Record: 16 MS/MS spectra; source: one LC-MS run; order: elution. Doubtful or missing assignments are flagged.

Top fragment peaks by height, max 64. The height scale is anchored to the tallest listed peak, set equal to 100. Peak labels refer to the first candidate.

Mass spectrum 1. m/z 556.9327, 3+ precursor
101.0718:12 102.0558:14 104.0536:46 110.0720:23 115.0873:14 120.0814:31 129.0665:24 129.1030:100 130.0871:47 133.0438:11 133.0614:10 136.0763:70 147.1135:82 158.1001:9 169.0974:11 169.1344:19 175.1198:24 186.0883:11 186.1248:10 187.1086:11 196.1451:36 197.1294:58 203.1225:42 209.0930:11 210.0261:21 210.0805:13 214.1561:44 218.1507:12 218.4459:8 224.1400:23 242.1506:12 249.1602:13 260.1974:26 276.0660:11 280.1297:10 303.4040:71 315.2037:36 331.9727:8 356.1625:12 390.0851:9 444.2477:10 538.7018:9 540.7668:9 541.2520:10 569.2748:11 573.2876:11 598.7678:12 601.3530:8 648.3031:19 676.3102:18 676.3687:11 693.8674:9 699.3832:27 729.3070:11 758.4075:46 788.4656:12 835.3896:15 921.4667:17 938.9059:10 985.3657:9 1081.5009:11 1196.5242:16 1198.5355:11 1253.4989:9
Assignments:
101.0718 → a1
102.0558 → immonium E
104.0536 → immonium M
129.1030 → y1-H2O
130.0871 → y1-NH3
133.0438 → immonium C(cam)
136.0763 → immonium Y
147.1135 → y1
169.0974 → internal PA
186.1248 → internal GK
214.1561 → a2
218.1507 → y2
224.1400 → b2-H2O
242.1506 → b2
276.0660 → internal DC[+57.0215]
315.2037 → y3
356.1625 → b3-NH3
444.2477 → y4
541.2520 → y9²⁺
569.2748 → b5-H2O
573.2876 → y5
598.7678 → y10²⁺
648.3031 → y11²⁺
729.3070 → b6-H2O
758.4075 → y7
921.4667 → y8
1081.5009 → y9
1196.5242 → y10
Best hit: QIMVDC[+57.0215]YGKEEPAK selected as M+1 99%

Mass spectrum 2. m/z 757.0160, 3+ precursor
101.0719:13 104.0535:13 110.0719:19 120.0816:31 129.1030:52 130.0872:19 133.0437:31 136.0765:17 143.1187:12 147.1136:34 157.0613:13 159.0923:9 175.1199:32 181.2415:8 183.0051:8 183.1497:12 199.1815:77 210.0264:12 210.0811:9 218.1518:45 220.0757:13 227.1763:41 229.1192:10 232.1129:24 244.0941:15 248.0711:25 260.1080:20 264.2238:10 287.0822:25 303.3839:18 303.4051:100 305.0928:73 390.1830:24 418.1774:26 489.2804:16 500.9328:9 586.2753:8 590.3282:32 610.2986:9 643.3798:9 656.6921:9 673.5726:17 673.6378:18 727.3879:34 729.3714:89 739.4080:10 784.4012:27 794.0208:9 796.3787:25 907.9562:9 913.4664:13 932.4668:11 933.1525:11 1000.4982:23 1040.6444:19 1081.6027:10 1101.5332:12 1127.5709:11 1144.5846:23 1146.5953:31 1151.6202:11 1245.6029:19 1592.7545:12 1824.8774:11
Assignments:
110.0719 → immonium H
133.0437 → a1
159.0923 → immonium W
175.1199 → y1
220.0757 → a2
248.0711 → b2
287.0822 → b3-H2O
305.0928 → b3
390.1830 → a4
418.1774 → b4
489.2804 → y4
586.2753 → y10-NH3²⁺
590.3282 → y5
727.3879 → y6
796.3787 → y15²⁺
913.4664 → y7
1000.4982 → y8
1245.6029 → y11
Best hit: C[+57.0215]SGLC[+57.0215]VSTGTGSTSWHTSINR selected as M+1 99%

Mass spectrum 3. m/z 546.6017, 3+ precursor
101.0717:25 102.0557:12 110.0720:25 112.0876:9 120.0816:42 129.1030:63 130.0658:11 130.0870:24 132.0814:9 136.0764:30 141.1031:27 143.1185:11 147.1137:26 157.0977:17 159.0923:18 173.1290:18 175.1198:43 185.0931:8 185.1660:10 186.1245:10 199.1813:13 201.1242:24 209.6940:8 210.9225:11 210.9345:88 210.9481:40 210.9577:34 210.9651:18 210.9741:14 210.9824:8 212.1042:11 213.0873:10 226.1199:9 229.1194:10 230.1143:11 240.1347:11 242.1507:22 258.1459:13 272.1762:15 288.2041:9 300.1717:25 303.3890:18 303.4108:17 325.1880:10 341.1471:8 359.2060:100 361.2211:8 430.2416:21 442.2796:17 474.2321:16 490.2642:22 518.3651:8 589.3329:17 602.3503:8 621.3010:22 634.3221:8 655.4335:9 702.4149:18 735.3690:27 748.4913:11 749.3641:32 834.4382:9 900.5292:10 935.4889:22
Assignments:
101.0717 → immonium Q
102.0557 → immonium E
112.0876 → immonium R-NH3
120.0816 → immonium F
159.0923 → immonium W
175.1198 → y1
272.1762 → a2
300.1717 → b2
359.2060 → y3
474.2321 → y4
621.3010 → y5
749.3641 → y6
Best hit: LWETQTQQFDPSR selected as M+2 99%

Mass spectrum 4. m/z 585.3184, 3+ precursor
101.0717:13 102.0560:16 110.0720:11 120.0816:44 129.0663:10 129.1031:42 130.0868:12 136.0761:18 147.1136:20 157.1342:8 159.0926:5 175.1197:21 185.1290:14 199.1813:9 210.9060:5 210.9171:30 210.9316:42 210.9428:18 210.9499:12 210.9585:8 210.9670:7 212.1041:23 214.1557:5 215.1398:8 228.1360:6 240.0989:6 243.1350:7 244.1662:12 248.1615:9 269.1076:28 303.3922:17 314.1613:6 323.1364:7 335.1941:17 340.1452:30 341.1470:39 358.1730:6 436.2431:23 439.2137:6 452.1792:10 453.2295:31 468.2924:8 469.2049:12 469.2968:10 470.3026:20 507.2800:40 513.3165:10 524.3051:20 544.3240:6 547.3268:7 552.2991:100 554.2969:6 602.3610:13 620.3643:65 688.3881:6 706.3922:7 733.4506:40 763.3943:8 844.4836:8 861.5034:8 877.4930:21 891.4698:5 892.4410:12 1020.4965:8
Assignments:
101.0717 → immonium Q
102.0560 → immonium E
110.0720 → immonium H
129.1031 → y1-H2O
130.0868 → y1-NH3
147.1136 → y1
157.1342 → internal AL-CO
159.0926 → y3-H2O²⁺
185.1290 → internal AL
212.1041 → internal PN
248.1615 → y2
269.1076 → b2
323.1364 → internal PNE-H2O
335.1941 → y3
340.1452 → b3
341.1470 → internal PNE
436.2431 → y4
453.2295 → b4
469.2049 → internal PNEQ
507.2800 → y5
524.3051 → a5
552.2991 → b5
620.3643 → y6
733.4506 → y7
763.3943 → b7
844.4836 → y8-NH3
861.5034 → y8
892.4410 → b8
1020.4965 → b9
Best hit: MHALVPNEQLLATSTK selected as M+1 99%

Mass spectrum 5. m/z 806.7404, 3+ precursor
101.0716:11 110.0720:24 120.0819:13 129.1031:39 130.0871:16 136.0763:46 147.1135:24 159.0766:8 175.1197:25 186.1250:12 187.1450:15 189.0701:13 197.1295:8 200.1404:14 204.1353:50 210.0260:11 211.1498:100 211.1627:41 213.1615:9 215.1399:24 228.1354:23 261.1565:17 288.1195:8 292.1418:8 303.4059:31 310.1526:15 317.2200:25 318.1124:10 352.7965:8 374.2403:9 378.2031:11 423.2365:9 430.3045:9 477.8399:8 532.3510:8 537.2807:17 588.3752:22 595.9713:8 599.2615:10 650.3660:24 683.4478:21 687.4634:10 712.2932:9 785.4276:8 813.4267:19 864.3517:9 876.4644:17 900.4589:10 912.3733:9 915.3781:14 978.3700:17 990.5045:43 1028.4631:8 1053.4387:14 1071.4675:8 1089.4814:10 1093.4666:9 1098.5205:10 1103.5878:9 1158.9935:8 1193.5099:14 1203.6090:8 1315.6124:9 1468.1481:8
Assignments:
101.0716 → immonium Q
110.0720 → immonium H
129.1031 → y1-H2O
130.0871 → y1-NH3
136.0763 → immonium Y
147.1135 → y1
186.1250 → y2-H2O
204.1353 → y2
292.1418 → b3-H2O
310.1526 → b3
317.2200 → y3
423.2365 → b4
430.3045 → y4
537.2807 → b5
588.3752 → y6
650.3660 → b6
813.4267 → b7
876.4644 → y8
900.4589 → b8
990.5045 → y9
1103.5878 → y10
Best hit: ATHINLYSENGNINC[+57.0215]QGTLLGK selected as M+1 65% or ATHINLYSEN[+0.9840]GNINC[+57.0215]QGTLLGK 30%
Deamidation and a 13C precursor both add about 1 Da.

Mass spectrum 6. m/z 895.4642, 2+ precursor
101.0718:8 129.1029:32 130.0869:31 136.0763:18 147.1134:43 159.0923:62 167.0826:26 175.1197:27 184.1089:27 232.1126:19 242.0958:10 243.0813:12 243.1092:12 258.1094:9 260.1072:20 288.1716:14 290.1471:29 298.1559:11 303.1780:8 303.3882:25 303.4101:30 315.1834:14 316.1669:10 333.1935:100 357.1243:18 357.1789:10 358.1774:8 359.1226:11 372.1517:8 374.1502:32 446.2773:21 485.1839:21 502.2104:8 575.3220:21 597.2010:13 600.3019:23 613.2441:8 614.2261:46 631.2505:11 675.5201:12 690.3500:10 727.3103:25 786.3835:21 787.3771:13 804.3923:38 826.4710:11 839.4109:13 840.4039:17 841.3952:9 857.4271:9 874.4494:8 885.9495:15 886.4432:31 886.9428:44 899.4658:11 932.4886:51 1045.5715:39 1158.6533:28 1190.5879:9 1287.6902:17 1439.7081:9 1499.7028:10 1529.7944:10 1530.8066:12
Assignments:
101.0718 → a1
129.1029 → y1-H2O
130.0869 → y1-NH3
147.1134 → y1
159.0923 → immonium W
232.1126 → a2
242.0958 → b2-H2O
243.0813 → b2-NH3
243.1092 → internal NQ
258.1094 → internal QE
260.1072 → b2
315.1834 → y2-H2O
316.1669 → y2-NH3
333.1935 → y2
357.1243 → b3-NH3
359.1226 → internal NDE
372.1517 → internal NQE
374.1502 → b3
446.2773 → y3
485.1839 → b4-NH3
502.2104 → b4
575.3220 → y4
613.2441 → b5-H2O
614.2261 → b5-NH3
631.2505 → b5
690.3500 → y5
727.3103 → b6-NH3
786.3835 → y6-H2O
804.3923 → y6
839.4109 → b7-H2O
840.4039 → b7-NH3
857.4271 → b7
885.9495 → precursor-H2O²⁺
886.4432 → precursor-NH3²⁺
886.9428 → precursor-NH3²⁺ 13C
932.4886 → y7
1045.5715 → y8
1158.6533 → y9
1287.6902 → y10
1529.7944 → y12
1530.8066 → y12 13C
Best hit: QMNQELIKNDELWK selected as M+1 90%

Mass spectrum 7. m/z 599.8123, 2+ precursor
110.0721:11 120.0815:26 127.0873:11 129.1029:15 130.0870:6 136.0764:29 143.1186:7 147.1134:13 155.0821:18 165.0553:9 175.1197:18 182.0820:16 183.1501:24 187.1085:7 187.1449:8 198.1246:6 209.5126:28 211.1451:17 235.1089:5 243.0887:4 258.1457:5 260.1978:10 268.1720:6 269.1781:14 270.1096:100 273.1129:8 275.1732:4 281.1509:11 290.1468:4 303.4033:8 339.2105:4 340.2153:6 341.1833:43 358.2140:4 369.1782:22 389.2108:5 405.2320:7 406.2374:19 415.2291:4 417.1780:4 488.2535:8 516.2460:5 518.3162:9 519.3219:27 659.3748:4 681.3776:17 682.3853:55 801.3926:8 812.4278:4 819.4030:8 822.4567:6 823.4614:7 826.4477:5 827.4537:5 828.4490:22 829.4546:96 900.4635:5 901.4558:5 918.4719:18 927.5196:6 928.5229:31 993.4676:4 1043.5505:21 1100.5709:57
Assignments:
120.0815 → immonium F
136.0764 → immonium Y
143.1186 → a2
182.0820 → y1
281.1509 → y2
801.3926 → b8-H2O
819.4030 → b8
900.4635 → b9-H2O
901.4558 → b9-NH3
918.4719 → b9
Best hit: GLGNKDFSVVY 65%

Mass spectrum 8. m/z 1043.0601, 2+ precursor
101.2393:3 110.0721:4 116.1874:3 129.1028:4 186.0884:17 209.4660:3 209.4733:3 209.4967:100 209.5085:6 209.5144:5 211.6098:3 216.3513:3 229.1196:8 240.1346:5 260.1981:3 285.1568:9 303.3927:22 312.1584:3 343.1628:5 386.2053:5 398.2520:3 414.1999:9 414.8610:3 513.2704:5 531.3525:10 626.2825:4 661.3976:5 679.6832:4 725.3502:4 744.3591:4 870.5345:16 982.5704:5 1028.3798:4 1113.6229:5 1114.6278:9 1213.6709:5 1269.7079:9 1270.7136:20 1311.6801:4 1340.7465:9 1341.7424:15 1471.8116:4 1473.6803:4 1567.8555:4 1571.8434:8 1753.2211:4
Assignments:
129.1028 → y1-H2O
186.0884 → b2
260.1981 → y2
285.1568 → b3
343.1628 → internal NVE
386.2053 → a4
414.1999 → b4
513.2704 → b5
531.3525 → y5
725.3502 → b7-H2O
870.5345 → y8
1113.6229 → y10
1114.6278 → y10 13C
1269.7079 → y12
1270.7136 → y12 13C
1340.7465 → y13
1341.7424 → y13 13C
Best hit: ANVEVTEAGVDQPLETGLLK selected as M+2 98%

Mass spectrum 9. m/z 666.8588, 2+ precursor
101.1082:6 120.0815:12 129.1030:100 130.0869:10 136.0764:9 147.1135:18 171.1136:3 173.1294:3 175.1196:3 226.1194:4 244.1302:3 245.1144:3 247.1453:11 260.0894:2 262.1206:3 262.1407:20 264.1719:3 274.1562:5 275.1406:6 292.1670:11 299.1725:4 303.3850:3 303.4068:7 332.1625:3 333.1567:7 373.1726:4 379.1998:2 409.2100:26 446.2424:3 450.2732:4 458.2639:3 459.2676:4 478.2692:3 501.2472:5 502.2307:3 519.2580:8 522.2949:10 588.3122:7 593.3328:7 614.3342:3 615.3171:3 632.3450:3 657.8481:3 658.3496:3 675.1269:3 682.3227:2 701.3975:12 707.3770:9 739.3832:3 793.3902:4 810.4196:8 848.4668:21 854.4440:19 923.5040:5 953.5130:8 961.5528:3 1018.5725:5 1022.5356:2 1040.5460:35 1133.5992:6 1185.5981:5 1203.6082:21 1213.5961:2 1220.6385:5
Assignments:
101.1082 → a1
120.0815 → immonium F
129.1030 → y1-H2O
130.0869 → y1-NH3
136.0764 → immonium Y
147.1135 → y1
244.1302 → y2-H2O
245.1144 → y2-NH3
247.1453 → internal VF
262.1206 → internal FN
262.1407 → y2
264.1719 → a2
274.1562 → b2-H2O
275.1406 → b2-NH3
292.1670 → b2
299.1725 → internal NAI
333.1567 → internal FNA
379.1998 → b3
409.2100 → y3
446.2424 → internal FNAI
450.2732 → a4
478.2692 → b4
522.2949 → y4
593.3328 → y5
657.8481 → precursor-NH3²⁺
658.3496 → precursor-NH3²⁺ 13C
707.3770 → y6
739.3832 → b6
793.3902 → b7-NH3
810.4196 → b7
854.4440 → y7
923.5040 → b8
953.5130 → y8
1022.5356 → y9-H2O
1040.5460 → y9
1185.5981 → b10
1203.6082 → y10
Best hit: KYSVFNAIFDK selected as M+1 99%

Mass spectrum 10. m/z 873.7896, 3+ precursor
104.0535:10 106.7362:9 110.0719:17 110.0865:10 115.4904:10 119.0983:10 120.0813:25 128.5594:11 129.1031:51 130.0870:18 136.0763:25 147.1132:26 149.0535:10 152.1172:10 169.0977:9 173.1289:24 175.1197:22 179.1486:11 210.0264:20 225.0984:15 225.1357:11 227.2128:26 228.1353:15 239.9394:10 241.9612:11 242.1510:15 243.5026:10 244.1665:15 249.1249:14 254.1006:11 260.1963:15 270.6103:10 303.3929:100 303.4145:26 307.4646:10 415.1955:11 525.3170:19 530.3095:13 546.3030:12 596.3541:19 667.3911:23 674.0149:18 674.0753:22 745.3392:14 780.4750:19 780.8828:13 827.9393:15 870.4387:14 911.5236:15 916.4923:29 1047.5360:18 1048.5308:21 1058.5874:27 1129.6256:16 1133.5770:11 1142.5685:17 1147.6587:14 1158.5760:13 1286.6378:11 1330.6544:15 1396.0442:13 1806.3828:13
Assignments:
104.0535 → immonium M
110.0719 → immonium H
120.0813 → immonium F
129.1031 → y1-H2O
130.0870 → y1-NH3
147.1132 → y1
242.1510 → b2
260.1963 → y2
525.3170 → y5
596.3541 → y6
667.3911 → y7
745.3392 → b7
780.4750 → y8
911.5236 → y9
1058.5874 → y10
1129.6256 → y11
Best hit: LQDGGHHIVDSSELAFMLAAHGAIK selected as M+2 90%

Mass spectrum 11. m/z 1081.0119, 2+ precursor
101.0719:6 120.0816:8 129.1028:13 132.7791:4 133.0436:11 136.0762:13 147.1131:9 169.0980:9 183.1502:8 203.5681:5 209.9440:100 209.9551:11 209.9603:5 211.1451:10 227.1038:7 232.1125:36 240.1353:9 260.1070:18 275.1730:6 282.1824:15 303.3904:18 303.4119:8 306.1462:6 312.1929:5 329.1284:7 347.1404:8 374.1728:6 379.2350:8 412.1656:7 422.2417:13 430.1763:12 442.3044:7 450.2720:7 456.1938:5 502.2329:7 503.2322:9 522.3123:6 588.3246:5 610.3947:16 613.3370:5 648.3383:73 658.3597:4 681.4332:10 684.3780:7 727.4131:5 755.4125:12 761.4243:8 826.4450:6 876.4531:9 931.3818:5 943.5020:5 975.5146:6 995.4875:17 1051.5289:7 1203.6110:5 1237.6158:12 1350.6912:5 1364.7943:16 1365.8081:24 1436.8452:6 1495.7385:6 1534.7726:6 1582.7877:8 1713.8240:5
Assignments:
101.0719 → immonium Q
120.0816 → immonium F
129.1028 → y1-H2O
133.0436 → a1
147.1131 → y1
232.1125 → a2
260.1070 → b2
275.1730 → y2
329.1284 → b3-H2O
347.1404 → b3
374.1728 → internal PEF
422.2417 → y3
430.1763 → b4-H2O
502.2329 → internal PEFQ
503.2322 → internal PEFQ 13C
648.3383 → y5
761.4243 → y6
876.4531 → y7
975.5146 → y8
1237.6158 → y10
1350.6912 → y11
Best hit: C[+57.0215]VSTMSSGIDFVDIPEFQK selected as M+1 99%

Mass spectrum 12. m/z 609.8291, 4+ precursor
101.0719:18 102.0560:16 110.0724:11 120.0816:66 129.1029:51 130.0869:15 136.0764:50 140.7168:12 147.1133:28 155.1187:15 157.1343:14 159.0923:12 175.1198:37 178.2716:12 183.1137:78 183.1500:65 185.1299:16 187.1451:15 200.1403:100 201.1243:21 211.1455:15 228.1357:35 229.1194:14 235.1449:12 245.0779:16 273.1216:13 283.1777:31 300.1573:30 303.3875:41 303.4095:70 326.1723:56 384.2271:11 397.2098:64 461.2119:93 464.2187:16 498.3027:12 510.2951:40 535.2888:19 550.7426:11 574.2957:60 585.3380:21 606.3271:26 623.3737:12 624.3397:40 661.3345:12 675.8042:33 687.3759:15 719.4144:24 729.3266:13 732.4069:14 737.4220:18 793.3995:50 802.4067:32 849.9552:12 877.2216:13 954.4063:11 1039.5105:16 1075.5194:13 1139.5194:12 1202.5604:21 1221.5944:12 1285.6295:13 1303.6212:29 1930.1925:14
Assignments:
101.0719 → a1
110.0724 → immonium H
120.0816 → immonium F
129.1029 → y1-H2O
130.0869 → y1-NH3
136.0764 → immonium Y
147.1133 → y1
200.1403 → a2
228.1357 → b2
283.1777 → internal PGK
300.1573 → internal IDA
326.1723 → internal PID
384.2271 → internal PGKT
397.2098 → internal PIDA
498.3027 → y4
510.2951 → internal PIDAL
535.2888 → b5-H2O
585.3380 → y5
606.3271 → b6-H2O
624.3397 → b6
719.4144 → b7-H2O
732.4069 → y6
737.4220 → b7
793.3995 → y13²⁺
1039.5105 → y8
1202.5604 → y9
1303.6212 → y10
Best hit: QVPIDALIPGKTYC[+57.0215]FFSHTIK selected as M+1 99%

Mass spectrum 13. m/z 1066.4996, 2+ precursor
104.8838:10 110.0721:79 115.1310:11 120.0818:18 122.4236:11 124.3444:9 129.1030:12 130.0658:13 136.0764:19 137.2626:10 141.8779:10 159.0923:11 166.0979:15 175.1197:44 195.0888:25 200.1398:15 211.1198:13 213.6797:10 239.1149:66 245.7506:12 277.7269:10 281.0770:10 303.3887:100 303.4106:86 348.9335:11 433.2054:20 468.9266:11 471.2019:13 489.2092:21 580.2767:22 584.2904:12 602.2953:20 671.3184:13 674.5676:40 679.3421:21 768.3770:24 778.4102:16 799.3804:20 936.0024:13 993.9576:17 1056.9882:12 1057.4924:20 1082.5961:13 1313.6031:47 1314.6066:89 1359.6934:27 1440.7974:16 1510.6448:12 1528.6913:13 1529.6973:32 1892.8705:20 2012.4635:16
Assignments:
110.0721 → immonium H
120.0818 → immonium F
136.0764 → immonium Y
159.0923 → immonium W
175.1197 → y1
211.1198 → a2
239.1149 → b2
471.2019 → b4-H2O
489.2092 → b4
584.2904 → b5-H2O
602.2953 → b5
671.3184 → b6-H2O
768.3770 → y6
799.3804 → b7-H2O
1056.9882 → precursor-NH3²⁺
1057.4924 → precursor-NH3²⁺ 13C
1313.6031 → y10
1314.6066 → y10 13C
1528.6913 → y12
1529.6973 → y12 13C
Best hit: HTSYISQPWFDMYLADR selected as M+2 90%

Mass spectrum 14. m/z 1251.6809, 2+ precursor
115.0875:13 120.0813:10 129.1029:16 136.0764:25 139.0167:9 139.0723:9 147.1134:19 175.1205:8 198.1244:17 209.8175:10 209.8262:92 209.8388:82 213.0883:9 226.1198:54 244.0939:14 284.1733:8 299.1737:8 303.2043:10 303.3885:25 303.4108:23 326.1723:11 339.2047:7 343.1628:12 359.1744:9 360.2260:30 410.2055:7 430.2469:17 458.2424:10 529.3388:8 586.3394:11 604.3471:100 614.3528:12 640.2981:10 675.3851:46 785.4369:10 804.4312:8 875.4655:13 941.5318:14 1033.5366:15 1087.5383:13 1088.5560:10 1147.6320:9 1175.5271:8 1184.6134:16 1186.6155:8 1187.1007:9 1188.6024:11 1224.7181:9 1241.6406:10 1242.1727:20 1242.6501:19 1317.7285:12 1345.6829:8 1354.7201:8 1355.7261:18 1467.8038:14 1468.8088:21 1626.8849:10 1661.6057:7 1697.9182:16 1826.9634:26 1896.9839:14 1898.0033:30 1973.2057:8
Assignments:
120.0813 → immonium F
129.1029 → y1-H2O
147.1134 → y1
303.2043 → y3
343.1628 → internal VNE
359.1744 → internal PFGG
360.2260 → y4
458.2424 → internal PFGGV
604.3471 → y6
675.3851 → y7
785.4369 → b7
804.4312 → y8
875.4655 → y9
941.5318 → b9
1033.5366 → y11
1184.6134 → b11
1241.6406 → b12
1242.6501 → b12 13C
1354.7201 → b13
1355.7261 → b13 13C
1467.8038 → b14
1468.8088 → b14 13C
1896.9839 → b19
1898.0033 → b19 13C
Best hit: RLEVGMVGVNEGIISAAEAPFGGVK selected as M+2 99%

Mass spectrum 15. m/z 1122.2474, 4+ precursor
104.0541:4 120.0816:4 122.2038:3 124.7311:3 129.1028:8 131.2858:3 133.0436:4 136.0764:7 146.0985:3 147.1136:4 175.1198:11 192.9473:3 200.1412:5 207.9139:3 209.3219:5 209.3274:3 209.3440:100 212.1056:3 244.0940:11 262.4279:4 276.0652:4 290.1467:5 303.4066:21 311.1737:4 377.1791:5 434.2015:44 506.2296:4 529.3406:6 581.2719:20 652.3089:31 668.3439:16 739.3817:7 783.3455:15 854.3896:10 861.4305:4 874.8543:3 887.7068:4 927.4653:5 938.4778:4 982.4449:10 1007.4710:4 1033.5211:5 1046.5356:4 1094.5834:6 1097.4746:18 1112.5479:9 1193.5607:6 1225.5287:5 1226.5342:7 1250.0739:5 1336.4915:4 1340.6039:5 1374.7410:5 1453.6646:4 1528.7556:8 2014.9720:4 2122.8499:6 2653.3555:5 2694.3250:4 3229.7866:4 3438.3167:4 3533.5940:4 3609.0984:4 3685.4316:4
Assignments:
104.0541 → immonium M
120.0816 → immonium F
133.0436 → immonium C(cam)
175.1198 → y1
244.0940 → internal DQ
276.0652 → internal DC[+57.0215]
290.1467 → y2
377.1791 → y3
434.2015 → y4
581.2719 → y5
652.3089 → y6
783.3455 → y7
854.3896 → y8
861.4305 → b15-NH3²⁺
927.4653 → b16²⁺
982.4449 → y9
1007.4710 → b17²⁺
1033.5211 → b9
1097.4746 → y10
1112.5479 → b19²⁺
1225.5287 → y11
1226.5342 → y11 13C
1250.0739 → b21²⁺
1453.6646 → y13
1528.7556 → b13
Best hit: AREGVMEFLLMNHPLDC[+57.0215]PIC[+57.0215]DQGGEC[+57.0215]DLQDQAMAFGSDR selected as M+3 90%

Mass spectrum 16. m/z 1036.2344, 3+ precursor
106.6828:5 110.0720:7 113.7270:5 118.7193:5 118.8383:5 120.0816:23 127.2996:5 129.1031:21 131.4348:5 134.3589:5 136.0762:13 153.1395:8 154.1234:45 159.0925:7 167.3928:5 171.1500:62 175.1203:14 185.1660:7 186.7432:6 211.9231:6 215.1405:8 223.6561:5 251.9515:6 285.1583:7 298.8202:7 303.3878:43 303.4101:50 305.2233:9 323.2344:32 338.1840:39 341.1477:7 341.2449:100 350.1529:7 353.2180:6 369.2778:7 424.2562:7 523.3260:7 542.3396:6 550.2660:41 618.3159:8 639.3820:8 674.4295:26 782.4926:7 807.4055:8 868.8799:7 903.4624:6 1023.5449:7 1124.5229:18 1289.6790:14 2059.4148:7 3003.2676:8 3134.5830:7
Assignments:
120.0816 → immonium F
136.0762 → immonium Y
175.1203 → y1
215.1405 → a2
338.1840 → y2
424.2562 → internal PNVL
523.3260 → internal PNVLV
550.2660 → y4
618.3159 → b5
807.4055 → y7
1124.5229 → y10
Best hit: LEDFLLSKPNVLVLTGAGISTESGIPDYR selected as M+2 60%

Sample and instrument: This one is from Drosophila melanogaster. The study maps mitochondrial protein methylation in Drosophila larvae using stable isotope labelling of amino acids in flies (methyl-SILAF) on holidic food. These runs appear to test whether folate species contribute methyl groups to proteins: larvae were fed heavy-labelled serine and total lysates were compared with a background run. The sample was digested using trypsin. The data were collected using HCD fragmentation.